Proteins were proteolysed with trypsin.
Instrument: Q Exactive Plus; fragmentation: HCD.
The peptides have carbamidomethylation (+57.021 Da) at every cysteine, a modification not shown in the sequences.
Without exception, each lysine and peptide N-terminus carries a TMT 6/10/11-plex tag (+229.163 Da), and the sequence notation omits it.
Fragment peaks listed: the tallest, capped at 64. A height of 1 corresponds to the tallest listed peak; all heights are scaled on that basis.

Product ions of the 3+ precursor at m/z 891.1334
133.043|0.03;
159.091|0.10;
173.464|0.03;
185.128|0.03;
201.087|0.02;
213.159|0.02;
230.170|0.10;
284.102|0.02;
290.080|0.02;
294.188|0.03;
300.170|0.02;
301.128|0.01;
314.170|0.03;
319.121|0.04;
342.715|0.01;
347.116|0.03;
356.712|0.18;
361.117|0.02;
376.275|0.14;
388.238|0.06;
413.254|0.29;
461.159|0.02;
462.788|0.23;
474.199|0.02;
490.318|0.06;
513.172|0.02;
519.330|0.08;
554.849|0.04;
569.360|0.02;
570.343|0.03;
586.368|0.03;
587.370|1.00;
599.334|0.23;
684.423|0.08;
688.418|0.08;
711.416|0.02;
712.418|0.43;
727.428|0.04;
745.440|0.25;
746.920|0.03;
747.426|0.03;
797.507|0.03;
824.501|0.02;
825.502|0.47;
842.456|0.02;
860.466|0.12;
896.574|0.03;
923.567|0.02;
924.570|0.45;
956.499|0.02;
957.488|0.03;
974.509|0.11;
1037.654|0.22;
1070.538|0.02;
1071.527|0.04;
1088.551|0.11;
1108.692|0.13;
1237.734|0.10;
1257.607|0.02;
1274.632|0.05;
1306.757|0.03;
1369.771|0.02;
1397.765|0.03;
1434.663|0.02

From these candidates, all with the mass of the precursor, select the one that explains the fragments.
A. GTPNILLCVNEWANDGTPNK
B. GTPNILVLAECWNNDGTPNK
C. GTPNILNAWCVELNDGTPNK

B, peptide GTPNILVLAECWNNDGTPNK. Number of matched b and y ions: 12 for A, 20 for B and 12 for C.

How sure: confident, 99%
Fragment assignments: 587.370 is y3+, 825.502 is b6+, 924.570 is b7+, 712.418 is b5+, 745.440 is y5+, 599.334 is b4+, 1037.654 is b8+, 376.275 is y1+, 1108.692 is b9+, 860.466 is y6+, 1088.551 is y8+, 974.509 is y7+, 1237.734 is b10+, 230.170 is intact tag, 159.091 is imm(W), 684.423 is a5+, 688.418 is y4+, 388.238 is b2+, 490.318 is y2+, 1274.632 is y9+, 1071.527 is y8-NH3+, 319.121 is internal CW-CO, 727.428 is y5-H2O+, 1397.765 is b11+, 896.574 is a7+, 133.043 is imm(C(cam)), 347.116 is internal CW, 185.128 is internal LA, 797.507 is a6+, 957.488 is y7-NH3+, 294.188 is y3++, 314.170 is internal LAE, 570.343 is y3-NH3+, 290.080 is internal EC, 1434.663 is y10+, 361.117 is internal AEC, 842.456 is y6-H2O+, 213.159 is internal LV, 1257.607 is y9-NH3+, 956.499 is y7-H2O+, 569.360 is y3-H2O+, 1070.538 is y8-H2O+, 461.159 is internal CWN, 201.087 is internal AE, 1369.771 is a11+, 474.199 is internal LAEC, 301.128 is internal WN